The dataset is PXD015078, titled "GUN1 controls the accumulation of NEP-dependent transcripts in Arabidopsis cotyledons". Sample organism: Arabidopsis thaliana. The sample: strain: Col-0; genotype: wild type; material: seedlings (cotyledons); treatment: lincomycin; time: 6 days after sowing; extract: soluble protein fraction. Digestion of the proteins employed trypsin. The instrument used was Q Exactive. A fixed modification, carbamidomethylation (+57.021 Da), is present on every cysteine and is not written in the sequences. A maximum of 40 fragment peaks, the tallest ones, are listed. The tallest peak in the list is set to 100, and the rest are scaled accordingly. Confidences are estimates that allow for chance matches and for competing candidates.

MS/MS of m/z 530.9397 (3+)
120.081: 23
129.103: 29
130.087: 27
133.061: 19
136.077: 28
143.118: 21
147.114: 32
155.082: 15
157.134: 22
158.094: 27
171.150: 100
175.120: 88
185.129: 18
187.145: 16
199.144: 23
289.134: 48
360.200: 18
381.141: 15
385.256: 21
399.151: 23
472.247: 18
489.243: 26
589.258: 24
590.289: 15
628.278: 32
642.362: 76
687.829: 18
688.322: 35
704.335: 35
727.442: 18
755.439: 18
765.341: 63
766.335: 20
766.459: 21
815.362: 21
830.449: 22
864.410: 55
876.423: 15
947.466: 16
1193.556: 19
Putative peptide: VVQADTIVHCTGYK
Estimated confidence: high, 99%
Competing matches: none close
PTMs: only the fixed ones | Monoisotopic mass: 1589.7872 Da | Intensity explained: 41% | Cleavages seen: 7 of 13
Peak annotations: a2 = 171.150; y6 = 765.341; y7 = 864.410; y12-NH3^2 = 688.322; y5 = 628.278; y1 = 147.114; y1-H2O = 129.103; immonium Y = 136.077; y1-NH3 = 130.087; y8^2 = 489.243; b2 = 199.144; y10 = 1193.556; y12-H2O^2 = 687.829